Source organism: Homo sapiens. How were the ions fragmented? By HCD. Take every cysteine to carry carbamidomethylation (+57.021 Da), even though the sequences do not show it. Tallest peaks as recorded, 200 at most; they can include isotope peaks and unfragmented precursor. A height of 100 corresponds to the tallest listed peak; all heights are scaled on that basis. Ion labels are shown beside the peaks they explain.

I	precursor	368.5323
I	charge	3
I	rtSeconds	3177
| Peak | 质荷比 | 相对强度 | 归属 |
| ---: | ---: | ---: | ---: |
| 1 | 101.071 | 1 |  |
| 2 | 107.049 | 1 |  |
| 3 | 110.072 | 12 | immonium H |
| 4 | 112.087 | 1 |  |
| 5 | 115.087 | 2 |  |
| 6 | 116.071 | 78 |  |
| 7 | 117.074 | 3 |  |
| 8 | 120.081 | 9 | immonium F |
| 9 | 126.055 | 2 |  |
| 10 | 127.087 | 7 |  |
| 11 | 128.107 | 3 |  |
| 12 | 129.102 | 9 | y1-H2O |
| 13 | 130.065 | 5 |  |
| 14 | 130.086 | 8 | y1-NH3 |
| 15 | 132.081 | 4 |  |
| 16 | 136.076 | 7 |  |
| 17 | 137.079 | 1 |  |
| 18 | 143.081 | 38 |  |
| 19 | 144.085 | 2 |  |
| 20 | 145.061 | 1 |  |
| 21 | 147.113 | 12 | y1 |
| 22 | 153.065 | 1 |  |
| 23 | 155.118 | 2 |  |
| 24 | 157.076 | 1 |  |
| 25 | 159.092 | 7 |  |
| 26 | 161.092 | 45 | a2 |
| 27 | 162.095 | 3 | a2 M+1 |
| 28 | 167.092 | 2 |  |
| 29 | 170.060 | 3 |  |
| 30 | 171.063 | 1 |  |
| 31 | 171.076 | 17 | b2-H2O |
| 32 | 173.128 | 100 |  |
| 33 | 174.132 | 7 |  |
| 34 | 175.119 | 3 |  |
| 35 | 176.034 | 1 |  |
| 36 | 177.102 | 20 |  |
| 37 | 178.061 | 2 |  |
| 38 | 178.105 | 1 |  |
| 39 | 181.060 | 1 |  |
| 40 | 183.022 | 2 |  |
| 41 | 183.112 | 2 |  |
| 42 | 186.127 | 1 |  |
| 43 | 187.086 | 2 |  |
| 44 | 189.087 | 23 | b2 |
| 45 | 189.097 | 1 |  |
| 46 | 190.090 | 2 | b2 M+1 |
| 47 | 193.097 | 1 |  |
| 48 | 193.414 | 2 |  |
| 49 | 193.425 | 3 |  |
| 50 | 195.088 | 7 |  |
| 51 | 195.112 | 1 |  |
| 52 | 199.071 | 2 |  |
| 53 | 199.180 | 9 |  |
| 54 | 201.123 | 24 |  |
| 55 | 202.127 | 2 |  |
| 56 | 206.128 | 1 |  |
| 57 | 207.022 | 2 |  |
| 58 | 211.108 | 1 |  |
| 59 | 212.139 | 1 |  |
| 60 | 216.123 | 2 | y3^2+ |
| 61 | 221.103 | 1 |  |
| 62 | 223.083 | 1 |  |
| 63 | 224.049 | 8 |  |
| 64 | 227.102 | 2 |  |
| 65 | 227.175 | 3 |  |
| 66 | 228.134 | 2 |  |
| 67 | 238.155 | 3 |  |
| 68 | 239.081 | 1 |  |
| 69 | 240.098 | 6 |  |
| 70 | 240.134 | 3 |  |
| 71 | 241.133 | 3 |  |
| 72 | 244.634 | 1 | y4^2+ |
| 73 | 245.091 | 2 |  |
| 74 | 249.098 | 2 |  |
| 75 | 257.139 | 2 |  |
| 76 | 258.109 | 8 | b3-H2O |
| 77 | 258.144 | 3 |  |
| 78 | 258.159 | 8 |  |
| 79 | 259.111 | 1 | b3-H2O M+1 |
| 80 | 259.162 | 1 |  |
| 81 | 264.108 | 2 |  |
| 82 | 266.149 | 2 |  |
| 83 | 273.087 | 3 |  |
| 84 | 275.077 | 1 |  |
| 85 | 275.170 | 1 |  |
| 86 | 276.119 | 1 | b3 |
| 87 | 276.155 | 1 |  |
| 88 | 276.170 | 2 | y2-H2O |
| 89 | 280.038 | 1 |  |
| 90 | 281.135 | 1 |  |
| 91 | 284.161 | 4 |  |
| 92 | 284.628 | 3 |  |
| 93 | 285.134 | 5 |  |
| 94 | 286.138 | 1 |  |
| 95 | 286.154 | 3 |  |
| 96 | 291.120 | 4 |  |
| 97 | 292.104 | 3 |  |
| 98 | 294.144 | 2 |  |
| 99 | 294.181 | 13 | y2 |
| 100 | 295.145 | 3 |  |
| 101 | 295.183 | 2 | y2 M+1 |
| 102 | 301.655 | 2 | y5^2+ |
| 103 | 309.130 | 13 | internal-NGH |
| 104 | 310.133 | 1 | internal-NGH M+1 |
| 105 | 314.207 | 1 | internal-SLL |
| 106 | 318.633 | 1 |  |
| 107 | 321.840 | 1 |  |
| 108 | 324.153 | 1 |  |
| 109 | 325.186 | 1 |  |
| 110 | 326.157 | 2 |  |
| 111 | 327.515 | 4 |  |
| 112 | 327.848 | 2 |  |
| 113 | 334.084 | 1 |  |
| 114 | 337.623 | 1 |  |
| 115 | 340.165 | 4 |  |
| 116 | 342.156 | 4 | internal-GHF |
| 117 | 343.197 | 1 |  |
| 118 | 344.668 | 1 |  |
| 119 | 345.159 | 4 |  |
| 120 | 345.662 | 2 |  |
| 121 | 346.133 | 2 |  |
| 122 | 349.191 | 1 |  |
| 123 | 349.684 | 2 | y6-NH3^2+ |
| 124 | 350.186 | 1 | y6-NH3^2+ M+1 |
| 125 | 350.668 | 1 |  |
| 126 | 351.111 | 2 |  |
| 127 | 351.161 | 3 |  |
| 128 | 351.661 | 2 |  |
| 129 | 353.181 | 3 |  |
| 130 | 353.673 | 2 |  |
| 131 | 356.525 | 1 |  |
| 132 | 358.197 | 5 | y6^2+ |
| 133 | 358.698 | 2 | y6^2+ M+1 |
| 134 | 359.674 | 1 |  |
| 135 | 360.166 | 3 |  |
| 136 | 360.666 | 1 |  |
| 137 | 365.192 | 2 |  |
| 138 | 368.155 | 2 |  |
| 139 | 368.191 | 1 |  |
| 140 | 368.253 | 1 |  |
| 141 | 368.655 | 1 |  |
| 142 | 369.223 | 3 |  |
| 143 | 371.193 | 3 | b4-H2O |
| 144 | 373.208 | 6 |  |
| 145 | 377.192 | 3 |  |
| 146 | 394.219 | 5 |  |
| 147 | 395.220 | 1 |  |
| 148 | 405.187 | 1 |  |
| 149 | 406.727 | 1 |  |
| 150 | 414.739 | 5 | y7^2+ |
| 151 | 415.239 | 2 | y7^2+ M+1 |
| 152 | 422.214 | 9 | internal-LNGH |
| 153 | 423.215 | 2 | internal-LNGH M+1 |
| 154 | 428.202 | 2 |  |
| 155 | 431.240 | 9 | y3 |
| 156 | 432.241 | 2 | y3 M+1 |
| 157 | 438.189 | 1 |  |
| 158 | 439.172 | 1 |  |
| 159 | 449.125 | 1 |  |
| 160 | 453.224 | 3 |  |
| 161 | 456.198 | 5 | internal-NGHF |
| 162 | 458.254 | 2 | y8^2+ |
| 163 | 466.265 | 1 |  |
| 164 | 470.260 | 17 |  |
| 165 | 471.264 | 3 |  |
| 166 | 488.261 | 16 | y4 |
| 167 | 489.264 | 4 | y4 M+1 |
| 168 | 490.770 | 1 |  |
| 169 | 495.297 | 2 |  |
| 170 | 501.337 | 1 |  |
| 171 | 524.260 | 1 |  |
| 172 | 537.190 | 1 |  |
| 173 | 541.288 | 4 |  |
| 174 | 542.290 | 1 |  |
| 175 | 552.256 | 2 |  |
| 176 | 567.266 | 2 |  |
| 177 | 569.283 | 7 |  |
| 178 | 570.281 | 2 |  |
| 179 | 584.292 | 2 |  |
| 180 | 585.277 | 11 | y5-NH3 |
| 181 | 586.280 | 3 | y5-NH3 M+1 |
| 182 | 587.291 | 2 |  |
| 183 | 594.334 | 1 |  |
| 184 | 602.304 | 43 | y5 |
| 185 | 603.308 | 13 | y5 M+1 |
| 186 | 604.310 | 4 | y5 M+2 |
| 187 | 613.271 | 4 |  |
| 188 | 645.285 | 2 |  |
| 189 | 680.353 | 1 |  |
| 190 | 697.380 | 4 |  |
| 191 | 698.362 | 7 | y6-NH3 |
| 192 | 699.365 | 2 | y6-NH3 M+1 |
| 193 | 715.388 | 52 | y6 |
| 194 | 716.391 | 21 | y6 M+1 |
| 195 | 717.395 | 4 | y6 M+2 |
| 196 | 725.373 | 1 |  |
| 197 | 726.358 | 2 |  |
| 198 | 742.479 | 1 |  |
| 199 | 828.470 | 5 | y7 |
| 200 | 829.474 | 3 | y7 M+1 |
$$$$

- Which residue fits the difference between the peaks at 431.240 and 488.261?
  Here the gap is 57.021, a match for glycine (G) with its residue mass of 57.021.

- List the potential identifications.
  * STSLLNGHFK (confidence 0.99)

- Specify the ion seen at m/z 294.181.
  The peak at m/z 294.181 is the ion y2, which here means the last 2 residues (FK), charge 1+.

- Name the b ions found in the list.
  b2 and b3.